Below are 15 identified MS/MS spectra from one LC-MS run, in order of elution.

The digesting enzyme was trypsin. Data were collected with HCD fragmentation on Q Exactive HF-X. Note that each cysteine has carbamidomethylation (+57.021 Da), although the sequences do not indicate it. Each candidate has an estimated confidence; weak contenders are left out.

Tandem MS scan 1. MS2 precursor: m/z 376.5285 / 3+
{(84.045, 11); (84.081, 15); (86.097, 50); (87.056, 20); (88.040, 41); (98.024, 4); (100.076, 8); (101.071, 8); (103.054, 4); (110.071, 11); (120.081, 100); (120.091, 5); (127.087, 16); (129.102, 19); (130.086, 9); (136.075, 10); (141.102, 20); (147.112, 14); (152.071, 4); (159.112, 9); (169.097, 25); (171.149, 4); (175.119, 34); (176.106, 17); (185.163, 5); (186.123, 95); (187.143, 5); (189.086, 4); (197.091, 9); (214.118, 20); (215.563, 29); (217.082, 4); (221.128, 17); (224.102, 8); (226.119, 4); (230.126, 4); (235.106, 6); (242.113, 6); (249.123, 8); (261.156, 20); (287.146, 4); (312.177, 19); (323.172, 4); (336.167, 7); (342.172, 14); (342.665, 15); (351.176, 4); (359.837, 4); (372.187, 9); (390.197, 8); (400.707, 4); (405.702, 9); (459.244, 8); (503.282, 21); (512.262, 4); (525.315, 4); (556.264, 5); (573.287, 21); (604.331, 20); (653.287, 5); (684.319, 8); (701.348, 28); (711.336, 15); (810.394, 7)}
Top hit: NVNVQNFHR (99%)
PTMs: none
Chemical formula: C48H74N18O14
Precursor error: +0.4 ppm
Residues whose order the peaks leave open: N1-V2
Peak annotations: 84.045 (imm(Q-NH3)); 87.056 (a1); 101.071 (imm(Q)); 110.071 (imm(H)); 120.081 (imm(F)); 175.119 (y1); 186.123 (a2); 197.091 (b2-NH3); 214.118 (b2); 230.126 (y3++); 287.146 (y4++); 312.177 (y2); 342.665 (y5-NH3++); 351.176 (y5++); 400.707 (y6++); 459.244 (y3); 556.264 (y4-NH3); 573.287 (y4); 684.319 (y5-NH3); 701.348 (y5)

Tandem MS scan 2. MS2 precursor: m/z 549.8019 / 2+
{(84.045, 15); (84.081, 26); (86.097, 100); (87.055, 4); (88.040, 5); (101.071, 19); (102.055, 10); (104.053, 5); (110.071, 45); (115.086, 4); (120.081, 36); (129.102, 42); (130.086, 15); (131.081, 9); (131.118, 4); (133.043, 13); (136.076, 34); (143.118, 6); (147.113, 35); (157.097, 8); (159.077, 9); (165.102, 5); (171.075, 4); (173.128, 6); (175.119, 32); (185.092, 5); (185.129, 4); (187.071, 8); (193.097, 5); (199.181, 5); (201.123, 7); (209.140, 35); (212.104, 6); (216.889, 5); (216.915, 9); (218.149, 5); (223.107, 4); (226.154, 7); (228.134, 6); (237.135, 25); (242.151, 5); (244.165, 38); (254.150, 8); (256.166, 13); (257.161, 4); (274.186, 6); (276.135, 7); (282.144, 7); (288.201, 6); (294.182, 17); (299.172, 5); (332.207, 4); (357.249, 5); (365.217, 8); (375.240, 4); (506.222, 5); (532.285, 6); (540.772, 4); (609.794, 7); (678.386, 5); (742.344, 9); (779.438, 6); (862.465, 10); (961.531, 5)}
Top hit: HVINYDLPK (99%)
PTMs: none
Chemical formula: C51H79N13O14
Precursor error: +2.1 ppm
Residues whose order the peaks leave open: I3-D6
Peak annotations: 84.081 (imm(K-NH3)); 86.097 (imm(L/I)); 87.055 (imm(N)); 88.040 (imm(D)); 110.071 (imm(H)); 129.102 (y1-H2O); 130.086 (y1-NH3); 136.076 (imm(Y)); 147.113 (y1); 209.140 (a2); 226.154 (y2-H2O); 228.134 (int IN); 237.135 (b2); 244.165 (y2); 332.207 (b3-H2O); 357.249 (y3); 506.222 (int INYD); 742.344 (b6); 862.465 (y7); 961.531 (y8)

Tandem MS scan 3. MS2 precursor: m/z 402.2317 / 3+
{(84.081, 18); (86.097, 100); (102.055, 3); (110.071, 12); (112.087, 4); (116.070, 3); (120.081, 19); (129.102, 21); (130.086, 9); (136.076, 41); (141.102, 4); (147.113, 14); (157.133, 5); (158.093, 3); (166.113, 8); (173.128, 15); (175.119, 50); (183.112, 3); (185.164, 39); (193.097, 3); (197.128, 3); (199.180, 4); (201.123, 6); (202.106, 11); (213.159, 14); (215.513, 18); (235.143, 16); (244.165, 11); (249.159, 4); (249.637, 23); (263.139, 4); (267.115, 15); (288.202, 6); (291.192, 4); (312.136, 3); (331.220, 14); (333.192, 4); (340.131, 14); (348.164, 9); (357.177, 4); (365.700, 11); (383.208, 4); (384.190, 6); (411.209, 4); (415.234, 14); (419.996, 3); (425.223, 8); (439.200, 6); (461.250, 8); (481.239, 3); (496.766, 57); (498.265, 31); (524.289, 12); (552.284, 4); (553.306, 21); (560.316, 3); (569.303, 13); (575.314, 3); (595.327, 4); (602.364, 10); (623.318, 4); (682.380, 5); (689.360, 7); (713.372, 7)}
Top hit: VLYVGNLDRR (95%)
PTMs: none
Chemical formula: C53H89N17O15
Precursor error: +0.7 ppm
Residues whose order the peaks leave open: G5-D8
Peak annotations: 86.097 (imm(L/I)); 112.087 (imm(R-NH3)); 136.076 (imm(Y)); 158.093 (y1-NH3); 166.113 (y2++); 175.119 (y1); 185.164 (a2); 213.159 (b2); 235.143 (int YV-CO); 263.139 (int YV); 331.220 (y2); 365.700 (y6++); 415.234 (y7++); 496.766 (y8++); 553.306 (y9++); 713.372 (y6-NH3)

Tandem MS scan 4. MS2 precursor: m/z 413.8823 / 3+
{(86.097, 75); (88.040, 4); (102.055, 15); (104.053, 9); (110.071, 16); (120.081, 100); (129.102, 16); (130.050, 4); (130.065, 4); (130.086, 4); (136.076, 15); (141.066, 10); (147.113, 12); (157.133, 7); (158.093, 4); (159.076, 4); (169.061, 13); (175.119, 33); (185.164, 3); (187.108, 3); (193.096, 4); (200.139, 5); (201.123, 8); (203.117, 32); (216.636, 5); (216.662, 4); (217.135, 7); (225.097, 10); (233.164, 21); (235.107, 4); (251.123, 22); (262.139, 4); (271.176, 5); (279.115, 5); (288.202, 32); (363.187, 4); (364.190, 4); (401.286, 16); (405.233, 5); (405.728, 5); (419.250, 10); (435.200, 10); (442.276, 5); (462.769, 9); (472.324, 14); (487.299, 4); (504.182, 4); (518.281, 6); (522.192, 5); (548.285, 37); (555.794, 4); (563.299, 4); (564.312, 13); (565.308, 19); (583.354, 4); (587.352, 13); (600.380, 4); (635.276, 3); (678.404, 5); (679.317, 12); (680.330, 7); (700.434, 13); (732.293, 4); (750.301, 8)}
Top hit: EGESHLDALLR (99%)
PTMs: none
Chemical formula: C52H86N16O19
Precursor error: -0.4 ppm
Residues whose order the peaks leave open: G2-E3
Peak annotations: 86.097 (imm(L/I)); 88.040 (imm(D)); 102.055 (a1); 110.071 (imm(H)); 158.093 (y1-NH3); 159.076 (a2); 169.061 (b2-H2O); 175.119 (y1); 271.176 (y2-NH3); 288.202 (y2); 401.286 (y3); 419.250 (y7++); 462.769 (y8++); 472.324 (y4); 518.281 (y9-H2O++); 522.192 (b5-H2O); 555.794 (y10++); 587.352 (y5); 635.276 (b6-H2O); 700.434 (y6); 750.301 (b7-H2O)

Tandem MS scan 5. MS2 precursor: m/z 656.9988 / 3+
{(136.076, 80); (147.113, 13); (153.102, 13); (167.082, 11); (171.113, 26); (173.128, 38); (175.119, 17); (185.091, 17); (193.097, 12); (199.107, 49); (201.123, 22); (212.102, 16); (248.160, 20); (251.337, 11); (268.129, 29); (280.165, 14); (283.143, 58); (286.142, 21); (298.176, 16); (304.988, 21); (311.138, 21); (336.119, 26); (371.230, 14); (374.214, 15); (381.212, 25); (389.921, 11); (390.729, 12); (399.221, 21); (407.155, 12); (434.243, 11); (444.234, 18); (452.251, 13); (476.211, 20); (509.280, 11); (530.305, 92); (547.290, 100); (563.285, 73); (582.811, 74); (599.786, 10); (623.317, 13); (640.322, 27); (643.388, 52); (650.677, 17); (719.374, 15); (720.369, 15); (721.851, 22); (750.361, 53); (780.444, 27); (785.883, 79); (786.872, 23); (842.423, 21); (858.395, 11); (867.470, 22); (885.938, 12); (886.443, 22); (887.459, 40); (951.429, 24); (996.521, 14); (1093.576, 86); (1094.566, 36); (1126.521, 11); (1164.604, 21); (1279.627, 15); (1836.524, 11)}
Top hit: TPSLAGYDAPESHIGVAQR (99%)
PTMs: none
Chemical formula: C85H133N25O29
Precursor error: +2.3 ppm
Residues whose order the peaks leave open: G15-V16, A17-Q18
Peak annotations: 136.076 (imm(Y)); 167.082 (int PS-H2O); 171.113 (a2); 173.128 (int SL-CO); 175.119 (y1); 185.091 (int PS); 199.107 (b2); 201.123 (int SL); 268.129 (b3-H2O); 280.165 (int PSL-H2O); 286.142 (b3); 298.176 (int PSL); 336.119 (int GYD); 371.230 (a4); 374.214 (y3); 381.212 (b4-H2O); 390.729 (y7++); 399.221 (b4); 407.155 (int AGYD); 434.243 (y8++); 452.251 (b5-H2O); 509.280 (b6-H2O); 530.305 (y5); 547.290 (y10++); 582.811 (y11++); 623.317 (y18+++); 640.322 (y12++); 643.388 (y6); 721.851 (y13++); 750.361 (y14++); 780.444 (y7); 785.883 (y15++); 842.423 (y16++); 858.395 (b9-H2O); 867.470 (y8); 885.938 (y17++); 886.443 (y17++ isotope); 996.521 (y9); 1093.576 (y10); 1164.604 (y11); 1279.627 (y12)

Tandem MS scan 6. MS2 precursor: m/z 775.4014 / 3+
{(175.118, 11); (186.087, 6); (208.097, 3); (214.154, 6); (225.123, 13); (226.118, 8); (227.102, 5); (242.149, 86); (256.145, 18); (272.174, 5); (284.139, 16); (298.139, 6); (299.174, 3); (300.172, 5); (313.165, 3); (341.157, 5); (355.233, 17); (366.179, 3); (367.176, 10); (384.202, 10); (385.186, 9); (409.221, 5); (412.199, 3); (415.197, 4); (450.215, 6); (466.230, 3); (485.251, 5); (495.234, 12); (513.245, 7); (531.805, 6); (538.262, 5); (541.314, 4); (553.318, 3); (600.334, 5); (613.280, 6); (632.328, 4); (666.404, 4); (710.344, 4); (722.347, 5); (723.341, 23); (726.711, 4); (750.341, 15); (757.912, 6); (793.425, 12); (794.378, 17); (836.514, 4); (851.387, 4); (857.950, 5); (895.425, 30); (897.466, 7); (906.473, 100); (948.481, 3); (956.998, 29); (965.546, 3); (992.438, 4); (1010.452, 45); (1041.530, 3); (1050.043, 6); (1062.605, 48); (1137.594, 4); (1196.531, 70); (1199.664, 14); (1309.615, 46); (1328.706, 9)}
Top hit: AGPWTPEASVEHPEAVLQLHR (99%)
PTMs: none
Chemical formula: C104H158N30O31
Precursor error: +4.9 ppm
Residues whose order the peaks leave open: A1-P3, S9-V10, A15-V16, Q18-H20
Peak annotations: 175.118 (y1); 226.118 (b3); 298.139 (int PEA); 355.233 (int LQL); 366.179 (int VEH); 367.176 (int PWT-H2O); 384.202 (a4); 385.186 (int PWT); 412.199 (b4); 485.251 (a5); 495.234 (b5-H2O); 513.245 (b5); 531.805 (y9++); 553.318 (y4); 600.334 (y10++); 613.280 (int PEASVE); 666.404 (y5); 757.912 (y13++); 793.425 (y14++); 836.514 (y7); 857.950 (y15++); 897.466 (y16-H2O++); 906.473 (y16++); 948.481 (y17-NH3++); 956.998 (y17++); 965.546 (y8); 1041.530 (y18-NH3++); 1050.043 (y18++); 1062.605 (y9); 1199.664 (y10); 1328.706 (y11)

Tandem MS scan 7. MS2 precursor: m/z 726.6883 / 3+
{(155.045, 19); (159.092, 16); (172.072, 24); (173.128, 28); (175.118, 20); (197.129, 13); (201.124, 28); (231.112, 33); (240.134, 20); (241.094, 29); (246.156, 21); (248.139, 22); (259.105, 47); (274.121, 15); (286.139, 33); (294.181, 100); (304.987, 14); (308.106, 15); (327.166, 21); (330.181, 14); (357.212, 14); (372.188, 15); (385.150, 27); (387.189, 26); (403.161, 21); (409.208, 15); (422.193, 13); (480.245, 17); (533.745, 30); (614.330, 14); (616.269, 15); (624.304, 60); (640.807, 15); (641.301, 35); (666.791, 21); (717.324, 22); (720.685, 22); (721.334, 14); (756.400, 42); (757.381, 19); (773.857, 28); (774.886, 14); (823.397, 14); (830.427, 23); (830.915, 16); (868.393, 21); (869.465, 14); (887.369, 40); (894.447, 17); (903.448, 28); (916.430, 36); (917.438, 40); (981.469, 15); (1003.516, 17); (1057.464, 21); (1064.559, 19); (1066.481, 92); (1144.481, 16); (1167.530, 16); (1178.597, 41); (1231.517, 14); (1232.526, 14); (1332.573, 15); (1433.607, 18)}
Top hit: QFGSLVLTTSSGIMDHEEAR (99%)
PTMs: none
Chemical formula: C92H148N26O33S
Precursor error: +0.4 ppm
Residues whose order the peaks leave open: Q1-L5, M14-D15, H16-E18
Peak annotations: 175.118 (y1); 246.156 (y2); 248.139 (a2); 259.105 (b2-NH3); 357.212 (int GSLV); 403.161 (b4-NH3); 614.330 (b6-H2O); 616.269 (y11++); 641.301 (y5); 666.791 (y12++); 717.324 (y13++); 720.685 (p-H2O+++); 773.857 (y14++); 823.397 (y15++); 887.369 (y7); 1057.464 (y9); 1144.481 (y10); 1178.597 (b12); 1231.517 (y11); 1232.526 (y11 isotope); 1332.573 (y12); 1433.607 (y13)

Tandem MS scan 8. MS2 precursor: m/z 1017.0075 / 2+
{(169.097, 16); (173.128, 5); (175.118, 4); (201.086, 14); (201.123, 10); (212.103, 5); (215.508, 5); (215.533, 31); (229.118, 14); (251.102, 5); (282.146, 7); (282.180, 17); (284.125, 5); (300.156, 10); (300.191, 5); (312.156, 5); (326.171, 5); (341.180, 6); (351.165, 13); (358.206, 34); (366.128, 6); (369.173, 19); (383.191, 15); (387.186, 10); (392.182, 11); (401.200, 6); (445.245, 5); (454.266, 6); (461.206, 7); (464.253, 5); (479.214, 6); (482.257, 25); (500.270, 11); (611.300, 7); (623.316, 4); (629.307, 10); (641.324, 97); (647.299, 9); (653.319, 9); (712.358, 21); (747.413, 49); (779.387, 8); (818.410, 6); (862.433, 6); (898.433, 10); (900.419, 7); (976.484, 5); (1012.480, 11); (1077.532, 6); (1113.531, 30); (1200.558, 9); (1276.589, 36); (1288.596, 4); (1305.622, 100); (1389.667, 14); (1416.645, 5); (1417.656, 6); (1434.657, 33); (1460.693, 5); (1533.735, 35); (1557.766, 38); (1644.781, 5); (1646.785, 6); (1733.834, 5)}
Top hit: EAVSIVEPMTNDPVNYVR (99%)
PTMs: none
Chemical formula: C88H141N23O30S
Precursor error: +3.4 ppm
Residues whose order the peaks leave open: E1-A2, P8-M9, P13-V17
Peak annotations: 175.118 (y1); 201.086 (b2); 282.146 (b3-H2O); 282.180 (int VSI-H2O); 300.156 (b3); 300.191 (int VSI); 312.156 (int DPV); 326.171 (int VEP); 369.173 (b4-H2O); 387.186 (b4); 482.257 (b5-H2O); 500.270 (b5); 653.319 (y11++); 747.413 (y6); 862.433 (y7); 976.484 (y8); 1077.532 (y9); 1288.596 (y11-NH3); 1305.622 (y11); 1416.645 (y12-H2O); 1417.656 (y12-NH3); 1434.657 (y12); 1533.735 (y13); 1733.834 (y15)

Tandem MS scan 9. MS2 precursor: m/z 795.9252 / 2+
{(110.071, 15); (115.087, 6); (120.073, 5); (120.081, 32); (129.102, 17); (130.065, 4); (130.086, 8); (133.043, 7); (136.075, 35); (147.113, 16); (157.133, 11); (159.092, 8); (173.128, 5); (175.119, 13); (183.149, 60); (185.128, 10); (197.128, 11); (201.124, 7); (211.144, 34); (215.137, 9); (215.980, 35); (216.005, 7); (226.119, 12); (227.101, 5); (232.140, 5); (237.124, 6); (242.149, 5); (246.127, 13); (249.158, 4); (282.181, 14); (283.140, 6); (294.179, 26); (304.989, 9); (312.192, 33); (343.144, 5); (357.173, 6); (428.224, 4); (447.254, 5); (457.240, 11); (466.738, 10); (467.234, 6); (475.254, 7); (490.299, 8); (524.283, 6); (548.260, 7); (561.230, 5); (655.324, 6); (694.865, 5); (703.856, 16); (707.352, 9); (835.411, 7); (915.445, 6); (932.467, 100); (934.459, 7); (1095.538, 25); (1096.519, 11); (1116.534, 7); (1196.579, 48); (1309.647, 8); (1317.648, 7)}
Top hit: LAPITYPQGLQMMK (99%)
PTMs: none
Chemical formula: C72H119N17O19S2
Precursor error: +3.1 ppm
Residues whose order the peaks leave open: L1-A2, G9-M13
Peak annotations: 129.102 (y1-H2O); 130.086 (y1-NH3); 136.075 (imm(Y)); 147.113 (y1); 157.133 (a2); 183.149 (int PI-CO); 185.128 (b2); 197.128 (int IT-H2O); 211.144 (int PI); 215.137 (int IT); 226.119 (int PQ); 242.149 (int LQ); 282.181 (b3); 283.140 (int PQG); 294.179 (int PIT-H2O); 312.192 (int PIT); 466.738 (y8++); 475.254 (int PITY); 524.283 (int PQGLQ); 548.260 (y9++); 655.324 (y11++); 694.865 (y12-H2O++); 703.856 (y12++); 707.352 (y6); 835.411 (y7); 915.445 (y8-NH3); 932.467 (y8); 1095.538 (y9); 1196.579 (y10); 1309.647 (y11)

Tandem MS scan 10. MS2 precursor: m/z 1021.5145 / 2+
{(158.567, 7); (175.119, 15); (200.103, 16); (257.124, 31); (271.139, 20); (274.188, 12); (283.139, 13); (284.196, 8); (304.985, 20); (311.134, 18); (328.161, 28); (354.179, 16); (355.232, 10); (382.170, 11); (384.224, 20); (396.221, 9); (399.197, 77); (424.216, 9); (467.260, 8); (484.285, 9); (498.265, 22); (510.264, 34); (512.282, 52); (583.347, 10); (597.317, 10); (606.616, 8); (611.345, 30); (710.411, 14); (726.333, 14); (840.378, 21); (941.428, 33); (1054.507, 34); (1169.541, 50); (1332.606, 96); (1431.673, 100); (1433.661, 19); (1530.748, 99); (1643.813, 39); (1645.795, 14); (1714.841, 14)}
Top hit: GAQAAIVVYDITNTDTFSR (99%)
PTMs: none
Chemical formula: C89H140N24O31
Precursor error: +1.4 ppm
Residues whose order the peaks leave open: G1-Q3, T14-D15, T16-S18
Peak annotations: 175.119 (y1); 200.103 (int AQ); 257.124 (b3); 271.139 (int AQA); 284.196 (int AIV); 311.134 (b4-NH3); 328.161 (b4); 355.232 (int AAIV); 382.170 (b5-NH3); 384.224 (int QAAI); 399.197 (b5); 484.285 (a6); 510.264 (y4); 512.282 (b6); 611.345 (b7); 710.411 (b8); 726.333 (y6); 840.378 (y7); 941.428 (y8); 1054.507 (y9); 1169.541 (y10); 1332.606 (y11); 1431.673 (y12); 1530.748 (y13); 1643.813 (y14); 1714.841 (y15)

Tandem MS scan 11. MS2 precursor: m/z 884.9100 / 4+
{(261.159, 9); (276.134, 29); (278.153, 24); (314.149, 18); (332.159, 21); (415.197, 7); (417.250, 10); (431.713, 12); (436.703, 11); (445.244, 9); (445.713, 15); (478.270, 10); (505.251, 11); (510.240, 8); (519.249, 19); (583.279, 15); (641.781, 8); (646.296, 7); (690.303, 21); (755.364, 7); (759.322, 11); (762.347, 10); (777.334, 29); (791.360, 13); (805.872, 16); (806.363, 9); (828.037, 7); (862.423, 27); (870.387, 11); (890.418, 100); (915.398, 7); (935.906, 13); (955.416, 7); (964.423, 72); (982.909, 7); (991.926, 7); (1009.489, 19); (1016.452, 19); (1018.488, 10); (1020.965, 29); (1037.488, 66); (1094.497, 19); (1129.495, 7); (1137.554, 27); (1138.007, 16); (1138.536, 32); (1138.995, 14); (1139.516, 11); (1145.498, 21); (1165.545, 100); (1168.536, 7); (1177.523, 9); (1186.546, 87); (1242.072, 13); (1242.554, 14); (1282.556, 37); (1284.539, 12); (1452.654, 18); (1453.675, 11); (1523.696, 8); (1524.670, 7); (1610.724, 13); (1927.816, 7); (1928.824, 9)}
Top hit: FRCP[Oxidation]EALFQPSFLGMESAGIHETCYNSIMK (99%)
PTMs: oxidation on P4
Chemical formula: C155H234N40O47S4
Precursor error: +2.1 ppm
Residues whose order the peaks leave open: F1-A6, G19-I20, Y25-N26, S27-I28, M29-K30
Peak annotations: 261.159 (int LF); 276.134 (int FQ); 278.153 (y2); 314.149 (int PSF-H2O); 332.159 (int PSF); 436.703 (b7-H2O++); 445.244 (int PSFL); 445.713 (b7++); 478.270 (y4); 510.240 (b8-H2O++); 519.249 (b8++); 583.279 (b9++); 641.781 (y10++); 755.364 (y6); 759.322 (b6-H2O); 762.347 (y13++); 777.334 (b6); 791.360 (y21+++); 805.872 (y14++); 862.423 (a7); 870.387 (y15++); 890.418 (b7); 915.398 (y7); 935.906 (y16++); 964.423 (y17++); 1009.489 (a8); 1016.452 (y8); 1020.965 (y18++); 1037.488 (b8); 1094.497 (y19++); 1129.495 (y20-NH3++); 1137.554 (a9); 1138.007 (y20++); 1145.498 (y9); 1165.545 (b9); 1177.523 (y21-H2O++); 1186.546 (y21++); 1242.072 (y22-NH3++); 1282.556 (y10); 1452.654 (y12); 1523.696 (y13); 1610.724 (y14); 1927.816 (y17); 1928.824 (y17 isotope)

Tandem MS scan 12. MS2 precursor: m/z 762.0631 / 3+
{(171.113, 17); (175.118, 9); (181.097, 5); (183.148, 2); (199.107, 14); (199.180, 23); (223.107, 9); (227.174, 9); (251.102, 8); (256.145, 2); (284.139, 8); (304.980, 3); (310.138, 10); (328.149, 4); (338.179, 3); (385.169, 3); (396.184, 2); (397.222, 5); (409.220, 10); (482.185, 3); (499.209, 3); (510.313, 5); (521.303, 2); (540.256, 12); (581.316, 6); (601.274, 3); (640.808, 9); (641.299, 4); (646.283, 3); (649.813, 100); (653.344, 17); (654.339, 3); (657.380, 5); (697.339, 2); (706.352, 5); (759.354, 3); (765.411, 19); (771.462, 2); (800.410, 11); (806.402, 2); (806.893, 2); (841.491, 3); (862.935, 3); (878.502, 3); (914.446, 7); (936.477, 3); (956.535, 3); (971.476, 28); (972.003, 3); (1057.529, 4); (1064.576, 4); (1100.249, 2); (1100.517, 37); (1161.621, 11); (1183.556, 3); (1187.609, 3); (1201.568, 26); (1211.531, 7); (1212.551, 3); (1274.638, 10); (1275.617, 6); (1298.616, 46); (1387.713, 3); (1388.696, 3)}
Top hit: GLGNAFLSHISACDALFHVVR (90%)
PTMs: only the fixed ones
Chemical formula: C102H158N30O28S
Precursor error: +4.0 ppm
Residues whose order the peaks leave open: G1-L2, G3-N4, S8-H9, A12-C13, A15-L16, H18-V20
Peak annotations: 171.113 (b2); 175.118 (y1); 396.184 (b5-NH3); 510.313 (y4); 657.380 (y5); 806.402 (y14++); 841.491 (y7); 862.935 (y15++); 936.477 (y16++); 956.535 (y8); 972.003 (y17++); 1057.529 (y19++); 1187.609 (y10); 1274.638 (y11); 1387.713 (y12)

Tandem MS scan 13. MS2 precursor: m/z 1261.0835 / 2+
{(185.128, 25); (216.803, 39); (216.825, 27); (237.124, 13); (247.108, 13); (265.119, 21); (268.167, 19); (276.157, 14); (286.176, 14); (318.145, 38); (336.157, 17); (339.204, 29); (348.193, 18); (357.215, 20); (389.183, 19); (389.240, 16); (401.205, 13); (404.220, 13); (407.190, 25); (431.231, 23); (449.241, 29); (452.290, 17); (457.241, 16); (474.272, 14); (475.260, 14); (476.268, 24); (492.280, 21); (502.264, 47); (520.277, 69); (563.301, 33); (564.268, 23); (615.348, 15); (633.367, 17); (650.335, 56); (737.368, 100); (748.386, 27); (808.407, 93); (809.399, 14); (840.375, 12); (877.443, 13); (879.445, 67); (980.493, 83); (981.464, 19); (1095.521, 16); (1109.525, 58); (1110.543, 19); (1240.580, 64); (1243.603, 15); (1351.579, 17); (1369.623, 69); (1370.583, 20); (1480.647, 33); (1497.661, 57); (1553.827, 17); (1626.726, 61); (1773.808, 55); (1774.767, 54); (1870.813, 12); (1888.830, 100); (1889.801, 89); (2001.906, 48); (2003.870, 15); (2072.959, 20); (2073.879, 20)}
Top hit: LAYVALDFEQEM[Oxidation]DTAASSSSLEK (99%)
PTMs: oxidation on M12
Chemical formula: C108H169N25O42S
Precursor error: -2.1 ppm
Residues whose order the peaks leave open: L1-A2, V4-A5, L6-M12, E22-K23
Peak annotations: 185.128 (b2); 276.157 (y2); 348.193 (b3); 389.240 (y3); 476.268 (y4); 563.301 (y5); 650.335 (y6); 737.368 (y7); 808.407 (y8); 879.445 (y9); 980.493 (y10); 1095.521 (y11); 2003.870 (y18)

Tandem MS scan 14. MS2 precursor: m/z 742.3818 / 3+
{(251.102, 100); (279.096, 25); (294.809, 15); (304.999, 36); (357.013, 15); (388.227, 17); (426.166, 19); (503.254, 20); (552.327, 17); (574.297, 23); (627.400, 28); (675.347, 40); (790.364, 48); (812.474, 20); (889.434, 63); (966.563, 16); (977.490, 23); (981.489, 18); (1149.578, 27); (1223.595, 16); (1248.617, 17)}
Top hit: DYFPAVNGIVFIVDTADVNR (99%)
PTMs: none
Chemical formula: C102H153N25O31
Precursor error: +3.2 ppm
Residues whose order the peaks leave open: D1-Y2, P4-I9, V18-R20
Peak annotations: 251.102 (a2); 279.096 (b2); 388.227 (y3); 426.166 (b3); 503.254 (y4); 574.297 (y5); 675.347 (y6); 790.364 (y7); 889.434 (y8); 977.490 (b9); 1149.578 (y10); 1223.595 (b11)

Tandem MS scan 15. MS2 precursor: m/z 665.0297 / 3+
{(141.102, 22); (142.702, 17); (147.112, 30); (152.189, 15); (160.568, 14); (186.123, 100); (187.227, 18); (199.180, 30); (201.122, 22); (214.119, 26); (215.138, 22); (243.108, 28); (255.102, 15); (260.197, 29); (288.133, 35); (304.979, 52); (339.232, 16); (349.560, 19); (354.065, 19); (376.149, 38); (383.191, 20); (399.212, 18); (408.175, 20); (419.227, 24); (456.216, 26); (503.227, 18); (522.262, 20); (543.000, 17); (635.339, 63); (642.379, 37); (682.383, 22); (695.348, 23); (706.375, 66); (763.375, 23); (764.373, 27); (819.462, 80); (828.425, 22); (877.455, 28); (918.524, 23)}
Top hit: NVGNAILYETVLAIM[Oxidation]DIK (99%)
PTMs: oxidation on M15
Chemical formula: C89H149N21O28S
Precursor error: +3.6 ppm
Residues whose order the peaks leave open: N1-V2, G3-A5, Y8-T10, M15-D16
Peak annotations: 147.112 (y1); 186.123 (a2); 201.122 (int TV); 214.119 (b2); 243.108 (int GNA); 260.197 (y2); 376.149 (int IM[Oxidation]D); 456.216 (b5); 522.262 (y4); 635.339 (y5); 642.379 (y6-CH4SO); 682.383 (b7); 706.375 (y6); 819.462 (y7); 828.425 (b8-NH3); 918.524 (y8)